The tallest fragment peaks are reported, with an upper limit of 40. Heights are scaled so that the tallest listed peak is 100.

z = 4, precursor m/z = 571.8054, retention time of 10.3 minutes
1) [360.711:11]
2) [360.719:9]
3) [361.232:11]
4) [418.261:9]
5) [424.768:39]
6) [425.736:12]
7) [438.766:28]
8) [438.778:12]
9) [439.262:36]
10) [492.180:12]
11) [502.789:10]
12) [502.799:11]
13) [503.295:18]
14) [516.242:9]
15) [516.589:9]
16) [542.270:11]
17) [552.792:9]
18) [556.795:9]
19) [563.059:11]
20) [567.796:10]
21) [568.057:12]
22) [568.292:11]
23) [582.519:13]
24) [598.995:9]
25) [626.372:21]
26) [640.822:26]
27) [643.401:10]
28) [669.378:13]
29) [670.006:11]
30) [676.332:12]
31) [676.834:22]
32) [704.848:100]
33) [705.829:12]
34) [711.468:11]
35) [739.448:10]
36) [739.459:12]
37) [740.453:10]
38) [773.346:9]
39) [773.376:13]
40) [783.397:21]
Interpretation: AQRAKALHGAQTSDEERFLR (probable)
Chemical formula: C96H158N34O31 | Precursor mass error: +4.1 ppm | Protein: SRA stem-loop-interacting RNA-binding protein, mitochondrial (Slirp, Q9D8T7) | Position in protein: 93-112 | Measured neutral mass: 2283.192 Da
Peak assignments: y5++ at 360.711 | b7-H2O++ at 361.232 | b8++ at 438.766 | b10++ at 502.789 | b6 at 626.372 | y10++ at 640.822 | y11++ at 676.332 | y12++ at 704.848 | a7 at 711.468 | b7 at 739.459 | y13++ at 773.376

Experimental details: Sample origin: Mus musculus. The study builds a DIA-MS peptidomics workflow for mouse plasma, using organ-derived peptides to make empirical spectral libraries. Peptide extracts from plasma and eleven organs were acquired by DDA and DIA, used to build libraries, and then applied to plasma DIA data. No protease was added before measurement. These spectra were measured on timsTOF HT.